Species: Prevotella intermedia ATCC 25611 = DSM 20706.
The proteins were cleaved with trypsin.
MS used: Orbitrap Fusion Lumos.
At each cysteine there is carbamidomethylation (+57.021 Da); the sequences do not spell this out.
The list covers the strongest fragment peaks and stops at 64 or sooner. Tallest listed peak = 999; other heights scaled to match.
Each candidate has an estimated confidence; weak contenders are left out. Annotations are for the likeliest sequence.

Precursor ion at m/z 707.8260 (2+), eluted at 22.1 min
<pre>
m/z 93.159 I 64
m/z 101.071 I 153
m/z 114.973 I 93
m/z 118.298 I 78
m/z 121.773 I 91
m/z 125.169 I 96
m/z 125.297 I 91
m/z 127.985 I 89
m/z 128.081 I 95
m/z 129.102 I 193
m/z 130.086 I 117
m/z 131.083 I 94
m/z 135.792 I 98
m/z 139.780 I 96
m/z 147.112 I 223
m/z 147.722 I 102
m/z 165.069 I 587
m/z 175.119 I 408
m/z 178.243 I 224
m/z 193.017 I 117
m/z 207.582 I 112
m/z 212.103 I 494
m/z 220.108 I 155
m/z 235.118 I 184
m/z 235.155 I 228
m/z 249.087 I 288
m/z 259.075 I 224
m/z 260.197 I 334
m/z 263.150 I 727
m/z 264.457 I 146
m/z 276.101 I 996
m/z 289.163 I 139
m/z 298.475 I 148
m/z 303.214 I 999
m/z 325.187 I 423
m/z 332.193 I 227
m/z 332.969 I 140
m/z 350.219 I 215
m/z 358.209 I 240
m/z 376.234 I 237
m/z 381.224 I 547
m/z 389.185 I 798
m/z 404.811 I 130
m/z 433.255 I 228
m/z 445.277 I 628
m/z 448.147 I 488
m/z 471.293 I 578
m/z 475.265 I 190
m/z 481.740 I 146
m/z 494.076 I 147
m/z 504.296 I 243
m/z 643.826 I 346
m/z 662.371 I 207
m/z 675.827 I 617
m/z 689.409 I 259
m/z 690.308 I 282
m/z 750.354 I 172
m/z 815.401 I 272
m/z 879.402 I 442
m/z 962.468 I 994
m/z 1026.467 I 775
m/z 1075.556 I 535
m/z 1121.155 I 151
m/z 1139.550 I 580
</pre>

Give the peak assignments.
175.119 y1 +R | 303.214 y2 +K | 475.265 y4 +GD | 750.354 y6 +QM[Oxidation] | 879.402 y7 +E | 1026.467 y8 +F | 1139.550 y9 +I | 276.101 b2 +M[Oxidation]Q | 389.185 b3 +I | 815.401 y7-CH4SO | 962.468 y8-CH4SO | 1075.556 y9-CH4SO | 212.103 b2-CH4SO | 259.075 b2-NH3 | 325.187 b3-CH4SO | 675.827 precursor-CH4SO²⁺ | 448.147 int QM[Oxidation]GD | 101.071 imm. Q

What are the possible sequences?
1) M[Oxidation]QIFEQM[Oxidation]GDKR | 99%

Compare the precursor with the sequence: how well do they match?
Calculation gives m/z 707.8263, hence an error of -0.4 ppm.

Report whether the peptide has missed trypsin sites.
1 skipped, after K10.

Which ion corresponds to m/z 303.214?
m/z 303.214, ion y2, the last 2 residues (KR), charge 1+.